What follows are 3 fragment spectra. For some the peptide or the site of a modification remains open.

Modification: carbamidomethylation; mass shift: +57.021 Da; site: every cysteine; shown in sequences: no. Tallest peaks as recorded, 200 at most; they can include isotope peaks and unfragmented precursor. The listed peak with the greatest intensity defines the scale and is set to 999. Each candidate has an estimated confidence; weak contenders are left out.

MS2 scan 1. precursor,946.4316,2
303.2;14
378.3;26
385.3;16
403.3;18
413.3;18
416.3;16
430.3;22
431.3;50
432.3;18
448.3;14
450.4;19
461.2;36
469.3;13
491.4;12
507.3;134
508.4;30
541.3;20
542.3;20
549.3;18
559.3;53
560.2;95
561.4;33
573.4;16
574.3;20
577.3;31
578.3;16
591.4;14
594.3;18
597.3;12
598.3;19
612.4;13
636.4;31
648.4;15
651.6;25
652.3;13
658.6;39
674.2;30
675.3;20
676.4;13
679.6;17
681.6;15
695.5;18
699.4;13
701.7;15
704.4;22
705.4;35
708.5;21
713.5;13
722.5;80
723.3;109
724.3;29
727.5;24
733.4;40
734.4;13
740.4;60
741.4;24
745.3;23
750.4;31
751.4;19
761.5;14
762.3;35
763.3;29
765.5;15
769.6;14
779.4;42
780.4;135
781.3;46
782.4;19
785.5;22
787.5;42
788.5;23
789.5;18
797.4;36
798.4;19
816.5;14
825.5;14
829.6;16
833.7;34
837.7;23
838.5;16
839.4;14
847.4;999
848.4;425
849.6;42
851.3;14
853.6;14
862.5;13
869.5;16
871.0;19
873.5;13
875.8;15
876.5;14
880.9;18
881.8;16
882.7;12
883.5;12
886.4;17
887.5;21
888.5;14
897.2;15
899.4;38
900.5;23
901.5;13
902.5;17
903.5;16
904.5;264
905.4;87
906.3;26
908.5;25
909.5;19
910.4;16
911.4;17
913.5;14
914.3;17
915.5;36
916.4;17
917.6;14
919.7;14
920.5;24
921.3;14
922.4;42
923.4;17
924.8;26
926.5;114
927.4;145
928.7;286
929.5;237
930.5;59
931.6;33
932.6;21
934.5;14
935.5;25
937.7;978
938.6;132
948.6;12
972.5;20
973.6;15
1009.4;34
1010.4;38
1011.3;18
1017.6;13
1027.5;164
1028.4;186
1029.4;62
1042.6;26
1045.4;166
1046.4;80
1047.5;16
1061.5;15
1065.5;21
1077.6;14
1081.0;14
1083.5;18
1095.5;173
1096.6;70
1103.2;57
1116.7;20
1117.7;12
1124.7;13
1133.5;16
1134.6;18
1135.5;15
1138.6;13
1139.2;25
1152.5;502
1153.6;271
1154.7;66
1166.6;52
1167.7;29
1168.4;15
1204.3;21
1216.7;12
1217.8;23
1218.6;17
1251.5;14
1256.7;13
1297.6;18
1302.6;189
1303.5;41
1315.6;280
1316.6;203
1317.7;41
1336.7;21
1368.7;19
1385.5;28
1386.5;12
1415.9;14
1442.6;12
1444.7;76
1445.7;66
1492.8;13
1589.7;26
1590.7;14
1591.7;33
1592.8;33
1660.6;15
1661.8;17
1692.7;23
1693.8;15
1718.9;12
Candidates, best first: no confident match

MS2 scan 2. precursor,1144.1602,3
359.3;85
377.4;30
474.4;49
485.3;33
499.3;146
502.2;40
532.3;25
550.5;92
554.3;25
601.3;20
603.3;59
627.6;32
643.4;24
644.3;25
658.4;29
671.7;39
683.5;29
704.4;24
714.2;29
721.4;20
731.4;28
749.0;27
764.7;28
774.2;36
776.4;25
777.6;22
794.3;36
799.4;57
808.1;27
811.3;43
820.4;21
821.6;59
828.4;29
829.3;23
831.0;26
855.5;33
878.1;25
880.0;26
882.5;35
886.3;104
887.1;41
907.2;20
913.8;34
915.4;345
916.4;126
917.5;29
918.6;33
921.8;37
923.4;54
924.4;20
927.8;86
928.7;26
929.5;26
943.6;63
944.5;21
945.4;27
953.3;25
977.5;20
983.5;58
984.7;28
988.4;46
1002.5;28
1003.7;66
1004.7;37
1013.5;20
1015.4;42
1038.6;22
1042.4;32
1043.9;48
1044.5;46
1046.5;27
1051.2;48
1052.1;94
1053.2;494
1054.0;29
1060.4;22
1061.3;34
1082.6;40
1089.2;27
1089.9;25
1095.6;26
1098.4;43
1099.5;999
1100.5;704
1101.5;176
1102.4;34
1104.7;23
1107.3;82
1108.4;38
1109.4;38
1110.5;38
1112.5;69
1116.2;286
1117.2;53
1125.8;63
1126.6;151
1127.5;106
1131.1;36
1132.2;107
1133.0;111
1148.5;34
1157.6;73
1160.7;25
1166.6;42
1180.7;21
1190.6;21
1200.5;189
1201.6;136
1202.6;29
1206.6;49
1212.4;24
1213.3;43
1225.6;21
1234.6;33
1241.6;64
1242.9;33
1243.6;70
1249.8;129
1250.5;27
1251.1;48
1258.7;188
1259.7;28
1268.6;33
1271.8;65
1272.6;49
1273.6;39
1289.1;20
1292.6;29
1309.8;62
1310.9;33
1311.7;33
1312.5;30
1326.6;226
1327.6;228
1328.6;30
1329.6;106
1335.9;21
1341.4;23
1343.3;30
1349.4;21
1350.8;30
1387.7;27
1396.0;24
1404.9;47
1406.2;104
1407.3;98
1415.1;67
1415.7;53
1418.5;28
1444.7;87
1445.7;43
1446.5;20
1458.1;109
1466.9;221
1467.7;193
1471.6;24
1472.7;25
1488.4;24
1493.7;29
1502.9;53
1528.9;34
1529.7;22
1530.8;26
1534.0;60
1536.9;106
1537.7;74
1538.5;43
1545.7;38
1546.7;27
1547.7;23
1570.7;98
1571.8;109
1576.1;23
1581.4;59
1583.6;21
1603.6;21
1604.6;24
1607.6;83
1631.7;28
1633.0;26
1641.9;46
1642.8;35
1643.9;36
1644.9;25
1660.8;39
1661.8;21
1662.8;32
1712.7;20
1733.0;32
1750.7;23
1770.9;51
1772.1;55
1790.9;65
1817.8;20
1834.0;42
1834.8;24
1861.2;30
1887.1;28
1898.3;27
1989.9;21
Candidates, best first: no peptide assigned

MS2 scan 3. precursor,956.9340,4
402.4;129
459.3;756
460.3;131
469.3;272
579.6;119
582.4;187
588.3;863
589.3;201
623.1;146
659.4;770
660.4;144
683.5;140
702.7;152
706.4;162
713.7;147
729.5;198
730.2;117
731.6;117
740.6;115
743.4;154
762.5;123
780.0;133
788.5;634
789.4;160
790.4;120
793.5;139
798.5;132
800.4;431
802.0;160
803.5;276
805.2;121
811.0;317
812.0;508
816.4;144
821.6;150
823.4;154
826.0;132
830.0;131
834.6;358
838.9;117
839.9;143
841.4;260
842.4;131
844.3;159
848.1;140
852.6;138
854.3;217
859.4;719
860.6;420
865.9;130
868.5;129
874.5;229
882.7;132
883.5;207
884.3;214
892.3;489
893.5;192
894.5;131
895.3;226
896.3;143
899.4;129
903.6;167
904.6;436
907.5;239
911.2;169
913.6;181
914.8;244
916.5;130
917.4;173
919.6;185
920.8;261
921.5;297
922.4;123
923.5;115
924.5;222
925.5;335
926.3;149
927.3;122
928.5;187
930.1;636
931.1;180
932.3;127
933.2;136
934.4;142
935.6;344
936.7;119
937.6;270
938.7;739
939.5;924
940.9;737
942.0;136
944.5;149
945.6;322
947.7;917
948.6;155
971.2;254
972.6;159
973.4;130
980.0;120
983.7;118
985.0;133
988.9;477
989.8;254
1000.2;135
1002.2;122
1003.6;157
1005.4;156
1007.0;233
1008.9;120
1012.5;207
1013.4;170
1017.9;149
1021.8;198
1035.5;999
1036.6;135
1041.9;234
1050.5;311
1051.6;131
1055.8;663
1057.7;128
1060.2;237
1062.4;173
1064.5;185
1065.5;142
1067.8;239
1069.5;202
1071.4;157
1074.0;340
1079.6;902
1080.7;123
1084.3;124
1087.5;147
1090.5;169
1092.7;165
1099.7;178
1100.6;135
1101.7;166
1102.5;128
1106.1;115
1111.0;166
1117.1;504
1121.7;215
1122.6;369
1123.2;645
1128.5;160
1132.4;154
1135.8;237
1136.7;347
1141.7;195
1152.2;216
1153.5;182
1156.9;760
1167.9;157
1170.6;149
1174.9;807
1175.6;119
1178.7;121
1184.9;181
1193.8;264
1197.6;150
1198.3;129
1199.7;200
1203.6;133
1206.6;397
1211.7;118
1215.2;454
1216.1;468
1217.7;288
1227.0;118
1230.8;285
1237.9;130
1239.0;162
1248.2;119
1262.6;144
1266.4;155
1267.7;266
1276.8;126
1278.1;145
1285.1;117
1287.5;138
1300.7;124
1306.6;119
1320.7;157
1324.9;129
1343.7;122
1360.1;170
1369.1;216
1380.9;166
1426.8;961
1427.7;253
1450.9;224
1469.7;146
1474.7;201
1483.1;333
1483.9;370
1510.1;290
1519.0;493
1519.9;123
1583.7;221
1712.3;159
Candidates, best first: no reliable match

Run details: Sample from Magallana gigas. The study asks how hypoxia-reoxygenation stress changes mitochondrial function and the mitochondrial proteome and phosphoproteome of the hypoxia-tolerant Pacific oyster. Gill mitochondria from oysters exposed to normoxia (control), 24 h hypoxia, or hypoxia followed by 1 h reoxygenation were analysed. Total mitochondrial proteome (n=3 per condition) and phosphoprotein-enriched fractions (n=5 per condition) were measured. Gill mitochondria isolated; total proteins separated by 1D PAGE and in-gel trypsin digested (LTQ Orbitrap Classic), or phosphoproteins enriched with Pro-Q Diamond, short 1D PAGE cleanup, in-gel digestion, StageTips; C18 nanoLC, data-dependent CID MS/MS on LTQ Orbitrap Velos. Sample conditions: material: gill mitochondria; extract: phosphoprotein-enriched mitochondrial proteins. The proteins had been digested by trypsin. Fragment m/z values are accurate only to about 0.5.